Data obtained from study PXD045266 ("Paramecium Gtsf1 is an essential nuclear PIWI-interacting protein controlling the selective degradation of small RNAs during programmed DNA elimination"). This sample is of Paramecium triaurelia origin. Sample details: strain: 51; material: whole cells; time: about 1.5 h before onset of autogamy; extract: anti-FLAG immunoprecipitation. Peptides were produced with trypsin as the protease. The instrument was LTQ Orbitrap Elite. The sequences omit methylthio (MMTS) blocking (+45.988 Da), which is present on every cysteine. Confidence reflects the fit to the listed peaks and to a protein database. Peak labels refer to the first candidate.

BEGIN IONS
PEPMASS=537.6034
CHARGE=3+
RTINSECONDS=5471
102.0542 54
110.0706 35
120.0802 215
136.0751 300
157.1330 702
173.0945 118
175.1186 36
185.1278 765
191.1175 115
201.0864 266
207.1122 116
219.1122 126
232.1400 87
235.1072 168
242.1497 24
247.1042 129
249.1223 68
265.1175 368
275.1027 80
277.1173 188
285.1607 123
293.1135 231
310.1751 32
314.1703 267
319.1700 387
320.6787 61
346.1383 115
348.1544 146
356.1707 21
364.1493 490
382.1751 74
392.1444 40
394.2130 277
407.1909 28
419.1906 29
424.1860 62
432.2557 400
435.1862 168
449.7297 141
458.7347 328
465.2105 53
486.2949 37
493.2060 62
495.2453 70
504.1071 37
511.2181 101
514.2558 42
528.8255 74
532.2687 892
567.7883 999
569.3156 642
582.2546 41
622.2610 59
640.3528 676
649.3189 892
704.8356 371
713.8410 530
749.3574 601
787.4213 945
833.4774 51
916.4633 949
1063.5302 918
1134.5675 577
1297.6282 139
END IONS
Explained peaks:
175.1186 → y1 +R
232.1400 → y2 +G
319.1700 → y3 +S
432.2557 → y4 +L
569.3156 → y5 +H
285.1607 → y5++
640.3528 → y6 +A
320.6787 → y6++
787.4213 → y7 +F
394.2130 → y7++
916.4633 → y8 +E
458.7347 → y8++
1063.5302 → y9 +F
532.2687 → y9++
1134.5675 → y10 +A
567.7883 → y10++
1297.6282 → y11 +Y
649.3189 → y11++
713.8410 → y12++ +E
749.3574 → y13++ +A
185.1278 → b2 +IA
314.1703 → b3 +E
449.7297 → y8-H2O++
704.8356 → y12-H2O++
157.1330 → a2
191.1175 → internal AF-CO
201.0864 → internal AE
207.1122 → internal YA-CO
219.1122 → internal AF
235.1072 → internal YA
249.1223 → internal FE-CO
265.1175 → internal EY-CO
275.1027 → internal EY-H2O
277.1173 → internal FE
293.1135 → internal EY
346.1383 → internal AEY-H2O
348.1544 → internal AFE
356.1707 → internal FAH
364.1493 → internal AEY
382.1751 → internal YAF
424.1860 → internal FEF
435.1862 → internal AEYA
511.2181 → internal EYAF
102.0542 → Imm-E
110.0706 → Imm-H
120.0802 → Imm-F
136.0751 → Imm-Y
Best match: IAEYAFEFAHLSGR
Estimated probability: 65%
Next best: LAEYAFEFAHLSGR - 35%
The sequence fits with Ile and with Leu.